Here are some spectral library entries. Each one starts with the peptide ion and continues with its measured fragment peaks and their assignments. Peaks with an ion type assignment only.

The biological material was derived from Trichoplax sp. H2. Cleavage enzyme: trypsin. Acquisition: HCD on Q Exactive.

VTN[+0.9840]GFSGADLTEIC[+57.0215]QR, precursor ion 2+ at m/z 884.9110
145.0595	145	internal-SG
173.1280	378	a2
175.1190	282	y1
183.1126	189	b2-H2O
201.1232	407	b2
292.1269	142	internal-GFS
303.1759	178	y2
320.1232	171	internal-N[+0.9840]GF
407.1557	59	internal-N[+0.9840]GFS
421.1717	153	internal-TN[+0.9840]GF
463.2079	999	y3
502.2273	145	b5-H2O
576.2919	574	y4
705.3342	419	y5
806.3796	781	y6
835.3757	360	y15²⁺
875.9010	156	parent-H2O²⁺
919.4657	621	y7
1034.4934	798	y8
1105.5233	272	y9
1162.5507	685	y10
1249.5820	828	y11
1396.6541	176	y12
1453.6705	149	y13
1568.6971	282	y14
Reliability: confident